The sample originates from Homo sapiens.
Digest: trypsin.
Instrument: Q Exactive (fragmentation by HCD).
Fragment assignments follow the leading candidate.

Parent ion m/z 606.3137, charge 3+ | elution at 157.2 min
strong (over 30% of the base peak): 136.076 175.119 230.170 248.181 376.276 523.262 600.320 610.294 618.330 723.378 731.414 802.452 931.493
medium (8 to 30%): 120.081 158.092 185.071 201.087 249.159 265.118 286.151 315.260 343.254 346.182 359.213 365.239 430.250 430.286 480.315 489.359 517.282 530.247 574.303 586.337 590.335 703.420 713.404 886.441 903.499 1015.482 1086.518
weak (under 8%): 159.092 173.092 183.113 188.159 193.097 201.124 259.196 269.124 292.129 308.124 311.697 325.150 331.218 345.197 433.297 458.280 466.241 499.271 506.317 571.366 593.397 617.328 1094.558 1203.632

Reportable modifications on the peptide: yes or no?
Yes. Modification entry: a TMT 6/10/11-plex tag on the N-terminus.

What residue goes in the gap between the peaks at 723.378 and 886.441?
The gap is 163.063, which matches tyrosine (Y), residue mass 163.063.

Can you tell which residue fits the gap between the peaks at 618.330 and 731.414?
The distance between the peaks is 113.084, which fits the residue mass of leucine or isoleucine (L/I), 113.084.

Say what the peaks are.
y1 +R 175.119
y3 +YQ 466.241
y4 +G 523.262
y5 +S 610.294
y6 +I 723.378
y7 +Y 886.441
y8 +E 1015.482
y9 +A 1086.518
b1 +[+229.1629]-E 359.213
b2 +A 430.250
b3 +S 517.282
b4 +T 618.330
b5 +I 731.414
b6 +A 802.452
b7 +E 931.493
b8 +Y 1094.558
y1-NH3 158.092
y2-NH3 286.151
b3-H2O 499.271
b5-H2O 713.404
a1 331.218
a4 590.335
a5 703.420
a7 903.499
int. AE-CO 173.092
int. IS-H2O 183.113
int. AE 201.087
int. IS 201.124
int. YQ 292.129
int. SGY 308.124
immonium Y 136.076
whole tag 230.170

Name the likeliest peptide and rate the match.
[+229.1629]-EASTIAEYISGYQR (confident)

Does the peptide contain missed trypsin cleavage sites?
None were missed.

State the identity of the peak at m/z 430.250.
The peak at m/z 430.250 comes from b2, that is, the first 2 residues (EA), charge 1+.

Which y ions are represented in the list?
y1, y3, y4, y5, y6, y7, y8 and y9.

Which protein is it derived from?
Regenerating islet-derived protein 4 (REG4, Q9BYZ8), residues 75 to 88.